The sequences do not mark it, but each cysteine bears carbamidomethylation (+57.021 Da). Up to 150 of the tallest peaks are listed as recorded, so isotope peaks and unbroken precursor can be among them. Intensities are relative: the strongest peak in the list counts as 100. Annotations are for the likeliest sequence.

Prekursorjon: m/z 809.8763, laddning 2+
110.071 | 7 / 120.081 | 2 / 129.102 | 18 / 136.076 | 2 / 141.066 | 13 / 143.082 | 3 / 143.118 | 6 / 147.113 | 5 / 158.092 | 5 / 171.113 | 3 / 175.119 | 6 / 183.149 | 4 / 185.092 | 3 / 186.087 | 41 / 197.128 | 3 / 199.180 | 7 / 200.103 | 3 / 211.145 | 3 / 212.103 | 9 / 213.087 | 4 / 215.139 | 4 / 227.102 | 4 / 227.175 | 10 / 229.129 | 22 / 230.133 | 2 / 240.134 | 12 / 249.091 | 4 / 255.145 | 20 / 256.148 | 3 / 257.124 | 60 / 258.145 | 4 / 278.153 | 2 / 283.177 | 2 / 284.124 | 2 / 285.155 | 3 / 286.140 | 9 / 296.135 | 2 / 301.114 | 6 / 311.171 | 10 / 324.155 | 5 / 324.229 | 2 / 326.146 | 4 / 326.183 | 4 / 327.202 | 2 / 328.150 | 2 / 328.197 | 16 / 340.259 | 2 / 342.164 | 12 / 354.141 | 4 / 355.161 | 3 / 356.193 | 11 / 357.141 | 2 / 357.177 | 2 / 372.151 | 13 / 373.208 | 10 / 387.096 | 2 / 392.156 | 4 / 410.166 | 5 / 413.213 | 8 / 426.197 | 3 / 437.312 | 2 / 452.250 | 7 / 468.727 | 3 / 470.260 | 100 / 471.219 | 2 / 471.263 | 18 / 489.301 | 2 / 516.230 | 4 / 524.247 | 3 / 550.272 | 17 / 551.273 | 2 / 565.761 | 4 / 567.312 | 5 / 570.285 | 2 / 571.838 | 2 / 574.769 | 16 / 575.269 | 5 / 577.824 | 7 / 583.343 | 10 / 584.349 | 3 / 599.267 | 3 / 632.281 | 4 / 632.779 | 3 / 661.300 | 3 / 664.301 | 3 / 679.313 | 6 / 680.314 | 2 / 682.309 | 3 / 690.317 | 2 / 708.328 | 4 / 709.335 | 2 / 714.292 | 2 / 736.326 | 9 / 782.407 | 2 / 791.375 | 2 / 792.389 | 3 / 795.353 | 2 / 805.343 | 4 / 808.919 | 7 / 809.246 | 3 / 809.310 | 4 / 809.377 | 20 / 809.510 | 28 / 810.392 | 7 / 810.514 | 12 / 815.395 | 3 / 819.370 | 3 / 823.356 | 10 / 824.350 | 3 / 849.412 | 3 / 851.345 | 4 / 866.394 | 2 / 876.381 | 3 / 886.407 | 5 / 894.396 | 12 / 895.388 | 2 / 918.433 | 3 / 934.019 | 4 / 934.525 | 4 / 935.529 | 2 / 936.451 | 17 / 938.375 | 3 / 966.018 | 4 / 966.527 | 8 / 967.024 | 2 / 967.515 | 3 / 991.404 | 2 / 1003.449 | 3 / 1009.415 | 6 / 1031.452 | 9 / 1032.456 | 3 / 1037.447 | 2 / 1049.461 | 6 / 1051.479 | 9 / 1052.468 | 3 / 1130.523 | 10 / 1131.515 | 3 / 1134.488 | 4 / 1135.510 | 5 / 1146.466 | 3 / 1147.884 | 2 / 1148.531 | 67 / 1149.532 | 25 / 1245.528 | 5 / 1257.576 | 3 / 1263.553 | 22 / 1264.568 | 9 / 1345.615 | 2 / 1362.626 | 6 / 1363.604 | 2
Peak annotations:
255.145: y2
326.183: y3
413.213: y4
550.272: y5
679.313: y6
849.412: y8
936.451: y9
468.727: y9++
1051.479: y10
1148.531: y11
574.769: y11++
1263.553: y12
632.281: y12++
1362.626: y13
186.087: b3
257.124: b4
356.193: b5
471.219: b6
661.300: y6-H2O
918.433: y9-H2O
1130.523: y11-H2O
565.761: y11-H2O++
708.328: y14-H2O++
158.092: a3
229.129: a4
328.197: a5
143.082: int. AA
143.118: int. AV-CO
171.113: int. AV
185.092: int. DP-CO
200.103: int. GAA
213.087: int. DP
240.134: int. SGL-H2O
258.145: int. SGL
286.140: int. AVD
296.135: int. HSA
354.141: int. EHS
357.141: int. PDSG
357.177: int. AAVD
599.267: int. PDSGLE
110.071: imm. H
230.133: a4 M+1
256.148: y2 M+1
551.273: y5 M+1
575.269: y11++ M+1
632.779: y12++ M+1
680.314: y6 M+1
1149.532: y11 M+1
Plausible peptides:
1) GGAAVDPDSGLEHSAHV (confidence 0.99)
Calculated mass: 1617.7383 Da | Mass error: -0.2 ppm | Share of listed intensity explained: 44% | From protein: Poly [ADP-ribose] polymerase 1 (PARP1, P09874) | Position in protein: 529-545 | Protein's organism: Homo sapiens

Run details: This one is from Homo sapiens. Dissociation method: HCD.